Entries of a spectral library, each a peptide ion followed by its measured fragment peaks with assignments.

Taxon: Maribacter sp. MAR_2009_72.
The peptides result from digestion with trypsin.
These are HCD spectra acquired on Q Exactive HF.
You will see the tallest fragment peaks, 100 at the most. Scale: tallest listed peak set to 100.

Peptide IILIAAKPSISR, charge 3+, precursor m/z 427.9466
104.05;7
115.09;2
120.08;37
127.09;2
129.10;72
129.11;1
130.09;4
136.08;10
139.82;1
147.11;4
157.13;5 (internal IA-CO)
175.12;14 (y1)
175.18;2
185.13;5 (internal IA)
185.16;6
186.12;2
187.14;3
198.08;2
199.18;100 (a2)
200.14;12 (internal AK)
201.12;2 (internal SI)
209.09;2
217.10;2
218.15;2
226.12;5
227.18;49 (b2)
230.11;5
234.13;2
234.61;1
235.11;3
236.15;2
244.13;4
245.13;2 (y2-NH3)
249.16;7
256.17;5 (internal IAA)
262.12;2
262.15;4 (y2)
271.18;4 (internal AAK)
277.15;3
280.16;4 (y5²⁺)
298.21;11 (internal LIA)
304.10;3
314.68;3
319.17;2
340.26;4 (b3)
344.21;6 (y6²⁺)
358.17;2
363.20;7
369.25;5 (internal LIAA)
379.73;2 (y7²⁺)
387.20;2
387.73;2
415.25;23 (y8²⁺)
416.26;4
434.23;4
462.27;4 (y4)
471.79;14 (y9²⁺)
509.27;2
528.33;14 (y10²⁺)
530.30;12
533.31;2
542.29;2 (y5-NH3)
559.32;80 (y5)
559.42;3
584.29;2
584.88;4 (y11²⁺)
593.36;2
594.37;2
626.31;2
626.43;2
661.35;2
662.35;3
687.41;12 (y6)
714.57;2
758.45;19 (y7)
792.46;2
808.41;2
809.41;4
812.46;2 (y8-NH3)
829.32;3
829.49;41 (y8)
829.66;2
889.42;3
906.43;2
922.45;2
923.46;5
942.57;5 (y9)
1085.12;2
1100.12;2
1130.58;2
ID confidence: secure

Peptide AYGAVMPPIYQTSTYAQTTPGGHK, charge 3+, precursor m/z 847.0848
175.12;2
183.11;3
201.12;5
207.11;22 (a2)
211.61;3
221.09;2 (internal YG)
226.12;3
228.13;8 (internal GAV)
229.10;2 (internal MP)
230.11;3 (internal QT)
232.14;3
235.11;8 (b2)
258.14;2
276.16;3
292.13;28 (b3)
294.18;3
299.17;6
300.19;4
308.20;5 (internal PPI)
326.16;4 (internal MPP)
335.17;7 (a4)
346.18;4
363.16;13 (b4)
370.17;3
375.22;3
391.20;3 (internal YGAV)
401.18;5
417.21;5
430.21;3
434.24;8 (a5)
439.24;5 (internal MPPI)
446.25;3
457.24;3
462.24;11 (b5)
471.26;4 (internal PPIY)
472.25;3
475.22;3
490.25;4
494.21;4
495.27;28 (y5)
501.27;3
553.30;6
565.28;3
571.31;3
572.27;23 (y11-NH3²⁺)
593.27;4 (b6)
596.31;6 (y6)
599.32;3 (internal PPIYQ)
603.32;4
618.32;4
636.34;3
682.35;3
696.81;3
697.36;5 (y7)
700.36;32 (internal PPIYQT)
700.49;3
718.38;15
733.41;3
749.43;6
767.91;3
768.42;6
780.39;3
818.47;3
825.43;5 (y8)
828.46;19
830.38;3
836.57;4
837.91;4
888.45;3
896.47;7 (y9)
901.44;3
910.44;4
917.51;7
918.53;2
925.46;6 (y17²⁺)
952.47;3
964.98;7 (y18-H2O²⁺)
965.48;10 (y18-NH3²⁺)
973.98;100 (y18²⁺)
1039.50;9 (y19²⁺)
1040.49;3
1045.58;7
1059.53;6 (y10)
1098.59;2
1128.62;4
1134.78;3
1160.58;4 (y11)
1192.61;7
1194.59;5
1247.60;7 (y12)
1250.61;3
1251.59;2
1281.59;7
1305.70;3
1348.66;7 (y13)
1394.69;3
1476.71;6 (y14)
1639.78;7 (y15)
1849.93;4 (y17)
1947.98;3
ID confidence: secure